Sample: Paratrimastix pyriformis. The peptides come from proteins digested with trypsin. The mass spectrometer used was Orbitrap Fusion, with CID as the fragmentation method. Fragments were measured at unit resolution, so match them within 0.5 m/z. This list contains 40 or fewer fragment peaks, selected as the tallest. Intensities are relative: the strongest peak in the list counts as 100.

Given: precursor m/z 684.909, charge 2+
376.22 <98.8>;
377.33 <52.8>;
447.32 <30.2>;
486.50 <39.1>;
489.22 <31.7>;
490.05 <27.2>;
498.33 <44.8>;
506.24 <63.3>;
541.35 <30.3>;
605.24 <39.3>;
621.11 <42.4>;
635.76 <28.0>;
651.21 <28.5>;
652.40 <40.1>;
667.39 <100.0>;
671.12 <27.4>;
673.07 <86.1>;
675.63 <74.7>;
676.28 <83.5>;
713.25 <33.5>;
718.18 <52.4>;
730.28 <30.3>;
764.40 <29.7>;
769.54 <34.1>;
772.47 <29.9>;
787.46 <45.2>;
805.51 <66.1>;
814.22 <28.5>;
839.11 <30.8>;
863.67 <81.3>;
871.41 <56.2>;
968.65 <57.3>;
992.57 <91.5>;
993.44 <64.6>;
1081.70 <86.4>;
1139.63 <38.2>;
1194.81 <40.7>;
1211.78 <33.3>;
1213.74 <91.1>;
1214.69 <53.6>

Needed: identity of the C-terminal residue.
Arginine, R.

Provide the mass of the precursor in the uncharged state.
Computed: 1367.803 Da. Method: (m/z − 1.00728) × 2.

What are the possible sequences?
* (tmt)-FEVISYLLR	99%

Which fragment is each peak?
y5 at 651.21, y6 at 764.40, y7 at 863.67, y8 at 992.57, b2 at 506.24, b3 at 605.24, b5 at 805.51, b6 at 968.65, b7 at 1081.70, b8 at 1194.81, precursor-H2O²⁺ at 676.28, y8 iso1 at 993.44

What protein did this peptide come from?
Uncharacterized protein (PAPYR_6213, A0ABQ8UMX3), residues 17 to 25.

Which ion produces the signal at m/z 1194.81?
The ion b8 gives the peak at m/z 1194.81; it corresponds to the first 8 residues (FEVISYLL), charge 1+.

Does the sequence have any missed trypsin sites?
No missed cleavages.